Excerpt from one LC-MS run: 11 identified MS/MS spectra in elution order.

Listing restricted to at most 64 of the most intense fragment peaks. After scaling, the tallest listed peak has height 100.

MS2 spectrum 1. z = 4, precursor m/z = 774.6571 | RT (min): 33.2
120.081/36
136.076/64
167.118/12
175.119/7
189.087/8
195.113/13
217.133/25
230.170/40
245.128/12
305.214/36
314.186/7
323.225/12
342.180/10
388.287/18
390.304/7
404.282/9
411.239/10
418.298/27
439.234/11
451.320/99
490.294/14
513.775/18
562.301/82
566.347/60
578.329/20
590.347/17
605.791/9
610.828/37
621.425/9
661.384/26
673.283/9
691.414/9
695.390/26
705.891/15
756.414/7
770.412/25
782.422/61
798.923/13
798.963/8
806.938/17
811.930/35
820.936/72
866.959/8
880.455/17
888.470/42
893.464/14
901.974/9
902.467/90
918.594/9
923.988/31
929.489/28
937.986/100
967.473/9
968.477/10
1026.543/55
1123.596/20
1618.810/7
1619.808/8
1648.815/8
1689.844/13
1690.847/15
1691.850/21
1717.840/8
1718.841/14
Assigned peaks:
  451.320 y1+ +K(+304.21)
  566.347 y2+ +D
  695.390 y3+ +E
  782.422 y4+ +S
  929.489 y5+ +F
  513.775 y6++ +P
  1123.596 y7+ +P
  562.301 y7++
  610.828 y8++ +P
  418.298 b1+ +(+304.21)-L
  578.329 b2+ +C(+57.02)
  691.414 b3+ +I
  705.891 b9++
  770.412 b10++ +E
  820.936 b11++ +T
  902.467 b12++ +Y
  937.986 b13++ +A
  811.930 b11-H2O++
  893.464 b12-H2O++
  390.304 a1+
  167.118 internal PP-CO
  189.087 internal TS
  195.113 internal PP
  217.133 internal PF-CO
  245.128 internal PF
  342.180 internal PPF
  439.234 internal PPPF
  673.283 internal PPFSED
  120.081 imm F
  136.076 imm Y
  305.214 cleaved tag
Candidate: (+304.21)-LC(+57.02)ITSFLRDETYAPPPFSEDK(+304.21) isolated at M+1, probability 0.99
Elemental formula: C128[13C]14H218N28[15N]4O42S; Monoisotopic mass: 3093.5978 Da; Backbone bonds with an ion: 15 of 20

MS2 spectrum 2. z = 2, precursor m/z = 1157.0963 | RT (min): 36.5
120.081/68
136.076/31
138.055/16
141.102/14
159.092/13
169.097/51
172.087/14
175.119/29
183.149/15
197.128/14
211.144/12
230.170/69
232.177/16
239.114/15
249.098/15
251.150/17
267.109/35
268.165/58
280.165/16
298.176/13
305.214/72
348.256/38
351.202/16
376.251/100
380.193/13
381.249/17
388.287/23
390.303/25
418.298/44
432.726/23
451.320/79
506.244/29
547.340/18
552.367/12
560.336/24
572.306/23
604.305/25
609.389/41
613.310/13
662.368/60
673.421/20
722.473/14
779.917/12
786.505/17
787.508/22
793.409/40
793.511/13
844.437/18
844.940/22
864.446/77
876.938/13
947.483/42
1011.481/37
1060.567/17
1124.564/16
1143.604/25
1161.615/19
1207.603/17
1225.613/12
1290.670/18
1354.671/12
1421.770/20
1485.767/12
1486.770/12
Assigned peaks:
  418.298 b1+ +(+304.21)-I
  547.340 b2+ +E
  662.368 b3+ +D
  793.409 b4+ +M
  864.446 b5+ +A
  1011.481 b6+ +M(+15.99)
  1124.564 b7+ +L
  1225.613 b8+ +T
  1485.767 b10+ +FL
  947.483 b6-CH4SO+
  1060.567 b7-CH4SO+
  1161.615 b8-CH4SO+
  1207.603 b8-H2O+
  1354.671 b9-H2O+
  1421.770 b10-CH4SO+
  390.303 a1+
  268.165 internal PAV
  380.193 internal LHE
  381.249 internal PAVL
  120.081 imm F
  136.076 imm Y
  305.214 cleaved tag
  1486.770 b10+ isotope
Candidate: (+304.21)-IEDMAM(+15.99)LTFLHEPAVLY, probability 0.99
Elemental formula: C100[13C]7H166N20[15N]2O30S2; Monoisotopic mass: 2312.1757 Da; Backbone bonds with an ion: 9 of 16

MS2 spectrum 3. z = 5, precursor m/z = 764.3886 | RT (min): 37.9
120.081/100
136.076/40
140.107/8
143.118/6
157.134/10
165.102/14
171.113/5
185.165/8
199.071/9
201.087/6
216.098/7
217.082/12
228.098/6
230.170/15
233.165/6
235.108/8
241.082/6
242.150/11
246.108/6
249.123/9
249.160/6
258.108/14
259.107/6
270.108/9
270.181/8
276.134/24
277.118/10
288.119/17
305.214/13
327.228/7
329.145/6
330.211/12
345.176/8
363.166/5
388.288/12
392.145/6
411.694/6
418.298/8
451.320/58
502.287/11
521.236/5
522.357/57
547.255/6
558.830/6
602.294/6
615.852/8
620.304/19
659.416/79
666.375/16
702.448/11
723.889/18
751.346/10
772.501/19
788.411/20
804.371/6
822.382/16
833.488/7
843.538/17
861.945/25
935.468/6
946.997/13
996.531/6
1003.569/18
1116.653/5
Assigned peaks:
  451.320 y1+ +K(+304.21)
  522.357 y2+ +A
  659.416 y3+ +H
  330.211 y3++
  772.501 y4+ +I
  843.538 y5+ +A
  1003.569 y6+ +C(+57.02)
  502.287 y6++
  1116.653 y7+ +L
  558.830 y7++
  615.852 y8++ +N
  666.375 y9++ +T
  723.889 y10++ +D
  788.411 y11++ +E
  861.945 y12++ +F
  946.997 y14++ +GL
  996.531 y15++ +V
  276.134 b2+ +FQ
  363.166 b3+ +S
  521.236 b5+ +SA
  620.304 b6+ +V
  751.346 b7+ +M
  822.382 b8+ +A
  935.468 b9+ +L
  259.107 b2-NH3+
  602.294 b6-H2O+
  804.371 b8-H2O+
  143.118 internal AV-CO
  171.113 internal AV
  199.071 internal SE-H2O
  201.087 internal EA
  216.098 internal QS
  217.082 internal SE
  228.098 internal SSA-H2O
  235.108 internal AY
  242.150 internal LQ
  246.108 internal SSA
  249.123 internal FE-CO
  258.108 internal QE
  270.108 internal EAS-H2O
  270.181 internal LVG
  277.118 internal FE
  288.119 internal EAS
  329.145 internal QEA
  345.176 internal SSAV
  392.145 internal FED
  120.081 imm F
  136.076 imm Y
  305.214 cleaved tag
Candidate: FQSSAVMALQEASEAYLVGLFEDTNLC(+57.02)AIHAK(+304.21), probability 0.99
Elemental formula: C163[13C]7H266N40[15N]2O53S2; Monoisotopic mass: 3816.9027 Da; Backbone bonds with an ion: 21 of 31

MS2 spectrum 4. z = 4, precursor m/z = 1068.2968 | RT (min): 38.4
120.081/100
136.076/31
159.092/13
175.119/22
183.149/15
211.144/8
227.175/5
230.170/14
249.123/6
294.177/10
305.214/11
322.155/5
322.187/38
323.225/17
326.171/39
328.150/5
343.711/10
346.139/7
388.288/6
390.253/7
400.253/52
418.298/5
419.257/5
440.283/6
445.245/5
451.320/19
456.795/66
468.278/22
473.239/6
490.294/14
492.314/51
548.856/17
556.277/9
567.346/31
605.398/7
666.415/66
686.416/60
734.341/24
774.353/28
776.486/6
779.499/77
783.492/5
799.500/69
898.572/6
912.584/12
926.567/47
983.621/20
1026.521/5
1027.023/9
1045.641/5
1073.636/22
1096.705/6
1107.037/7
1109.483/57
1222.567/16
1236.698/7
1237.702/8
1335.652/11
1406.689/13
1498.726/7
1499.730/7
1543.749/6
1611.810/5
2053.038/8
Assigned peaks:
  175.119 y1+ +R
  734.341 y5+
  1109.483 y8+ +PYD
  1222.567 y9+ +L
  1335.652 y10+ +L
  1406.689 y11+ +A
  1543.749 y12+ +H
  419.257 b1+ +(+304.21)-N
  490.294 b2+ +A
  686.416 b4+ +PV
  799.500 b5+ +L
  912.584 b6+ +L
  983.621 b7+ +A
  1096.705 b8+ +L
  322.187 internal HAL
  136.076 imm Y
  159.092 imm W
  305.214 cleaved tag
Candidate: (+304.21)-NAPVLLALLGIWYINC(+57.02)YGC(+57.02)ETHALLPYDQYMHR isolated at M+1, probability 0.85
Elemental formula: C190[13C]7H295N47[15N]2O51S3; Monoisotopic mass: 4268.1334 Da; Backbone bonds with an ion: 14 of 32

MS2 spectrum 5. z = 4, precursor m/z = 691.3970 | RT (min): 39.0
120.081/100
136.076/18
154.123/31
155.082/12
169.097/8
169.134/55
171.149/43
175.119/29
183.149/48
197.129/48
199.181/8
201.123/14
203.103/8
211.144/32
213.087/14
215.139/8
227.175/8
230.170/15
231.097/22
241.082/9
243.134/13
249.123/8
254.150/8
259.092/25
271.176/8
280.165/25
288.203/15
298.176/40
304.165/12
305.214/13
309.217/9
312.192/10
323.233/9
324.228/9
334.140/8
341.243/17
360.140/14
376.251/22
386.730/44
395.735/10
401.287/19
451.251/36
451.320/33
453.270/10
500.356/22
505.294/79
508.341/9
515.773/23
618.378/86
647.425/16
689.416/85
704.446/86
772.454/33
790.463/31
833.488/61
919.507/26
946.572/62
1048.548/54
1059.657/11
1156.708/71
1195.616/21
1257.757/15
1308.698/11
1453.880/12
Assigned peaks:
  175.119 y1+ +R
  288.203 y2+ +L
  401.287 y3+ +I
  500.356 y4+ +V
  647.425 y5+ +F
  704.446 y6+ +G
  833.488 y7+ +E
  946.572 y8+ +L
  1059.657 y9+ +I
  1156.708 y10+ +P
  1257.757 y11+ +T
  1453.880 y13+ +PV
  376.251 b1+ +(+304.21)-A
  505.294 b2+ +E
  618.378 b3+ +L
  689.416 b4+ +A
  790.463 b5+ +T
  919.507 b6+ +E
  1048.548 b7+ +E
  1195.616 b8+ +F
  1308.698 b9+ +L
  271.176 y2-NH3+
  772.454 b5-H2O+
  169.134 internal PV-CO
  183.149 internal LP-CO
  197.129 internal PV
  199.181 internal IL-CO
  201.123 internal VT
  203.103 internal TE-CO
  211.144 internal LP
  213.087 internal TE-H2O
  215.139 internal EL-CO
  227.175 internal IL
  231.097 internal TE
  241.082 internal EE-H2O
  243.134 internal EL
  259.092 internal EE
  280.165 internal PVT-H2O
  298.176 internal PVT
  304.165 internal GFV
  312.192 internal TPI
  324.228 internal PIL
  334.140 internal EGF
  360.140 internal TEE
  453.270 internal PILE
  120.081 imm F
  305.214 cleaved tag
Candidate: (+304.21)-AELATEEFLPVTPILEGFVILR isolated at M+1, probability 0.99
Elemental formula: C124[13C]7H210N26[15N]2O36; Monoisotopic mass: 2760.5638 Da; Backbone bonds with an ion: 20 of 21

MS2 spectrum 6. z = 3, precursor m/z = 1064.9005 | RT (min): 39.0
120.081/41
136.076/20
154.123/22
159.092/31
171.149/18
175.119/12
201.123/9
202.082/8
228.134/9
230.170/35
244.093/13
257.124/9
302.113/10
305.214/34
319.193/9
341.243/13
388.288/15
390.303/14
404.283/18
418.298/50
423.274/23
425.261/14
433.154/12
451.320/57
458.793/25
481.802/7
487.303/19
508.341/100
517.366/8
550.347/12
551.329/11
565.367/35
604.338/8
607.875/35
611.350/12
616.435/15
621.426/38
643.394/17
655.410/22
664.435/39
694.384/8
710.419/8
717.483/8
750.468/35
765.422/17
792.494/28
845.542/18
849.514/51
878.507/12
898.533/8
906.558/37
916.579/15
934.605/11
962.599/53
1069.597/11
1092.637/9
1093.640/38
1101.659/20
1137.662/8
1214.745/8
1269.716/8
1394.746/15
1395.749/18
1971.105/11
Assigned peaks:
  451.320 y1+ +K(+304.21)
  508.341 y2+ +G
  621.426 y3+ +L
  750.468 y4+ +E
  906.558 y6+ +GV
  1092.637 y7+ +W
  418.298 b1+ +(+304.21)-I
  565.367 b2+ +F
  664.435 b3+ +V
  792.494 b4+ +Q
  849.514 b5+ +G
  962.599 b6+ +I
  1093.640 b7+ +M
  1394.746 b9+ +WD
  390.303 a1+
  934.605 a6+
  202.082 internal NS
  228.134 internal VQ
  244.093 internal DQ
  302.113 internal WD
  433.154 internal MWD
  120.081 imm F
  159.092 imm W
  305.214 cleaved tag
  1395.749 b9+ isotope
Candidate: (+304.21)-IFVQGIMWDINSFDQWGVELGK(+304.21) isolated at M+2, probability 0.90 or (+304.21)-IFVQGIMWDIN(+0.98)SFDQWGVELGK(+304.21) isolated at M+1, probability 0.05
A deamidated peptide is hard to tell from a heavier isotope of the unmodified one.
Elemental formula: C137[13C]14H226N30[15N]4O39S; Monoisotopic mass: 3189.6818 Da; Backbone bonds with an ion: 14 of 21

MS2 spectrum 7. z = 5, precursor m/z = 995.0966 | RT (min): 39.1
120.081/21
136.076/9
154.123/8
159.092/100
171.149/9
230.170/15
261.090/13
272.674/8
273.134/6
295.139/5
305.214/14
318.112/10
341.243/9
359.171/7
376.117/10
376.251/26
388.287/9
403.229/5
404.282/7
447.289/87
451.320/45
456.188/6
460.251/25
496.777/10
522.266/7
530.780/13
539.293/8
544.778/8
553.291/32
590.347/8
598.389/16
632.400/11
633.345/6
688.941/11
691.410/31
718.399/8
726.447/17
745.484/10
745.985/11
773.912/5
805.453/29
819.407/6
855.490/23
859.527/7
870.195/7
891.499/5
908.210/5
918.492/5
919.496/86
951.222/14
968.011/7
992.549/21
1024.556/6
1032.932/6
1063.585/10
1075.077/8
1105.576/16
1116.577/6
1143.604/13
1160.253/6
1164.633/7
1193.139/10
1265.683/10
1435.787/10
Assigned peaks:
  451.320 y1+ +K(+304.21)
  598.389 y2+ +F
  726.447 y3+ +Q
  855.490 y4+ +E
  992.549 y5+ +H
  496.777 y5++
  1063.585 y6+ +A
  1164.633 y7+ +T
  1265.683 y8+ +T
  633.345 y8++
  1435.787 y10+ +GL
  718.399 y10++
  968.011 y14++
  1024.556 y15++ +I
  1075.077 y16++ +T
  1143.604 y17++ +H
  1193.139 y18++ +V
  376.251 b1+ +(+304.21)-A
  447.289 b2+ +A
  691.410 b4+ +PF
  805.453 b5+ +N
  919.496 b6+ +N
  1105.576 b7+ +W
  773.912 y11-NH3++
  891.499 a6+
  261.090 internal ME
  318.112 internal MEG
  359.171 internal PFN
  376.117 internal MED
  120.081 imm F
  159.092 imm W
  305.214 cleaved tag
Candidate: (+304.21)-AAPFNNWMEGAMEDLQDTFIVHTIEEIQGLTTAHEQFK(+304.21) isolated at M+1, probability 0.95
Elemental formula: C210[13C]14H339N51[15N]4O68S2; Monoisotopic mass: 4969.4552 Da; Backbone bonds with an ion: 20 of 37

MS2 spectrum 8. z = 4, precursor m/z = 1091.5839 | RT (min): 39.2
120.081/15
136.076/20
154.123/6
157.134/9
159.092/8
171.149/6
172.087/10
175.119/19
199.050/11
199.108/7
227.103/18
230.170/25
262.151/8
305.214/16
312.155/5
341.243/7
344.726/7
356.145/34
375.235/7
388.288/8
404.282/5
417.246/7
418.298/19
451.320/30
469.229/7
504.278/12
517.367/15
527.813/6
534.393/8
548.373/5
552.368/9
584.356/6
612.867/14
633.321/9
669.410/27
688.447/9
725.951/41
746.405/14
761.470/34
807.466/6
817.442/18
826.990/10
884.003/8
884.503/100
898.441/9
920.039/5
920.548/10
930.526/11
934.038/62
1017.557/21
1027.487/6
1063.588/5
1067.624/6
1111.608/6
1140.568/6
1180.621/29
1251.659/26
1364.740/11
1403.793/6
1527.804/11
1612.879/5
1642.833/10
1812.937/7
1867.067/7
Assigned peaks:
  175.119 y1+ +R
  262.151 y2+ +S
  375.235 y3+ +I
  504.278 y4+ +E
  633.321 y5+ +E
  746.405 y6+ +L
  817.442 y7+ +A
  930.526 y8+ +I
  1017.557 y9+ +S
  1180.621 y10+ +Y
  1251.659 y11+ +A
  1364.740 y12+ +L
  1527.804 y13+ +Y
  1642.833 y14+ +D
  1812.937 y16+ +GL
  527.813 b4++
  584.356 b5++ +L
  612.867 b6++ +G
  669.410 b7++ +L
  725.951 b8++ +L
  761.470 b9++ +A
  826.990 b10++ +M
  884.503 b11++ +D
  1867.067 b12+ +V
  934.038 b12++
  1111.608 b15++ +PEE
  199.108 internal PE-CO
  227.103 internal PE
  312.155 internal DVP
  356.145 internal PEE
  469.229 internal PEEL
  136.076 imm Y
  305.214 cleaved tag
Candidate: (+304.21)-K(+304.21)MGELGLLAMDVPEELSGAGLDYLAYSIALEEISR isolated at M+1, probability 0.99
Elemental formula: C182[13C]14H319N41[15N]4O61S2; Monoisotopic mass: 4361.3036 Da; Backbone bonds with an ion: 25 of 34

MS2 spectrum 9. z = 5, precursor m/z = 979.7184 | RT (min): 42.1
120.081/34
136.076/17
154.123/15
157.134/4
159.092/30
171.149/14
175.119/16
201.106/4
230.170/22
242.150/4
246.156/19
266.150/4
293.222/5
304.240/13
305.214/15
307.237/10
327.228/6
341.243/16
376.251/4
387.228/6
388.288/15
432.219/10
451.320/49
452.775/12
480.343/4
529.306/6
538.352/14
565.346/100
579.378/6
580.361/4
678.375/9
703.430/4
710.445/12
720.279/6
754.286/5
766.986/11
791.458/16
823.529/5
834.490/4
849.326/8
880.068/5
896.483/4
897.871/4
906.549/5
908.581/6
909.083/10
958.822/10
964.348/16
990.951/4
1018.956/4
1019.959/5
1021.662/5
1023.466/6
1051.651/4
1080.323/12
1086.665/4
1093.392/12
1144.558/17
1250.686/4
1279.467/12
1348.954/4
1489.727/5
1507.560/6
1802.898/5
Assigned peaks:
  175.119 y1+ +R
  246.156 y2+ +A
  720.279 y6+
  849.326 y7+ +E
  964.348 y8+ +D
  1093.392 y9+ +E
  1279.467 y10+ +W
  1507.560 y12+ +PM
  754.286 y12++
  376.251 b1+ +(+304.21)-A
  703.430 b4+ +IVD
  710.445 b8++
  766.986 b9++ +L
  823.529 b10++ +I
  880.068 b11++ +L
  908.581 b12++ +G
  1021.662 b14++ +LI
  136.076 imm Y
  159.092 imm W
  305.214 cleaved tag
  909.083 b12++ isotope
Candidate: (+304.21)-AIVDGNLK(+304.21)LILGLIWTLILHYSISMPMWEDEDDEDAR isolated at M+1, probability 0.90
Elemental formula: C210[13C]14H352N48[15N]4O65S2; Monoisotopic mass: 4892.5630 Da; Backbone bonds with an ion: 16 of 36

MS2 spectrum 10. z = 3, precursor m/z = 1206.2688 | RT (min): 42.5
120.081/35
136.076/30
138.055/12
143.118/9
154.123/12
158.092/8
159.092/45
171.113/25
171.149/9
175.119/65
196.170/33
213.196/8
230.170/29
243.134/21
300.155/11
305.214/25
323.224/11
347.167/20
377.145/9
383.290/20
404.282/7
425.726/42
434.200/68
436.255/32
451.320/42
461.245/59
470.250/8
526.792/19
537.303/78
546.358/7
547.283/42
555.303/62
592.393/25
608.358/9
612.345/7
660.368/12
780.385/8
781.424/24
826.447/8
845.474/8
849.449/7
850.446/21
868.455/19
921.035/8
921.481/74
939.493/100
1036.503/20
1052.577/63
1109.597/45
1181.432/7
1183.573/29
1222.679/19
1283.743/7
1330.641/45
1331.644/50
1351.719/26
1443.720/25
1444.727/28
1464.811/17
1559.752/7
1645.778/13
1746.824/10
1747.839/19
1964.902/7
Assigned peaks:
  175.119 y1+ +R
  347.167 y3+ +GD
  434.200 y4+ +S
  547.283 y5+ +I
  660.368 y6+ +I
  921.481 y8+ +NF
  461.245 y8++
  1036.503 y9+ +D
  1183.573 y10+ +F
  1330.641 y11+ +F
  1443.720 y12+ +I
  1645.778 y14+ +SD
  1746.824 y15+ +T
  1964.902 y17+ +SM
  436.255 b1+ +(+304.21)-M
  537.303 b2+ +T
  781.424 b4+ +PF
  868.455 b5+ +S
  939.493 b6+ +A
  1052.577 b7+ +I
  1109.597 b8+ +G
  1222.679 b9+ +L
  1351.719 b10+ +E
  1464.811 b11+ +L
  158.092 y1-NH3+
  850.446 b5-H2O+
  143.118 internal IG-CO
  171.113 internal IG
  243.134 internal LE
  300.155 internal GLE
  377.145 internal FDN
  120.081 imm F
  159.092 imm W
  305.214 cleaved tag
  1331.644 y11+ isotope
  1444.727 y12+ isotope
  1747.839 y15+ isotope
Candidate: (+304.21)-MTPFSAIGLELWSMTSDIFFDNFIISGDR isolated at M+2, probability 0.99
Elemental formula: C160[13C]7H249N35[15N]2O48S2; Monoisotopic mass: 3613.7798 Da; Backbone bonds with an ion: 23 of 28

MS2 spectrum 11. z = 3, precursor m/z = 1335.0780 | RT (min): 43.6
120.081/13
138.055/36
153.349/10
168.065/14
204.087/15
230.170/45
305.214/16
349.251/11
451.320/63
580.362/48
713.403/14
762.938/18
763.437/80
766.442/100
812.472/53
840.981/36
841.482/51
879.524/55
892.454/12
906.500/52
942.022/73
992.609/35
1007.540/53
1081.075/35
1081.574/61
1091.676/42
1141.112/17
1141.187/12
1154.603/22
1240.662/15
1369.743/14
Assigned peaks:
  451.320 y1+ +K(+304.21)
  580.362 y2+ +E
  766.442 y3+ +W
  879.524 y4+ +I
  992.609 y5+ +L
  1091.676 y6+ +V
  892.454 b5+
  713.403 b7++ +K(+304.21)T
  762.938 b8++ +V
  812.472 b9++ +V
  840.981 b10++ +G
  906.500 b11++ +M
  942.022 b12++ +A
  1007.540 b13++ +M
  1081.075 b14++ +F
  1154.603 b15++ +F
  120.081 imm F
  305.214 cleaved tag
  763.437 b8++ isotope
  841.482 b10++ isotope
  1081.574 b14++ isotope
Candidate: (+304.21)-GTNEWK(+304.21)TVVGMAMFFIGFTALVLIWEK(+304.21) isolated at M+2, probability 0.99
Elemental formula: C172[13C]21H297N35[15N]6O45S2; Monoisotopic mass: 4000.2180 Da; Backbone bonds with an ion: 16 of 26

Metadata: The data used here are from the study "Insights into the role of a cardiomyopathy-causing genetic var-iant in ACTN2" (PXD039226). organism=Mus musculus. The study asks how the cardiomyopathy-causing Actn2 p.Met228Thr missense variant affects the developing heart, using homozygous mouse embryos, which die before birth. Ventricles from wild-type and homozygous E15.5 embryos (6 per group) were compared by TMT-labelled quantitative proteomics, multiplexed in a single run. E15.5 ventricular samples prepared and TMTpro 16-plex labelled with the EasyPep mini MS sample prep kit; LC-MS/MS on a Q Exactive HF; Proteome Discoverer 2.2 search against UniProt at 5% FDR. Sample conditions: strain: C57BL/6J; material: embryonic heart ventricle; time: embryonic day 15.5; multiplexed genotypes: wild type and homozygous Actn2 p.Met228Thr (6 each). The protease here was trypsin. Mass spectrometer used: Q Exactive HF.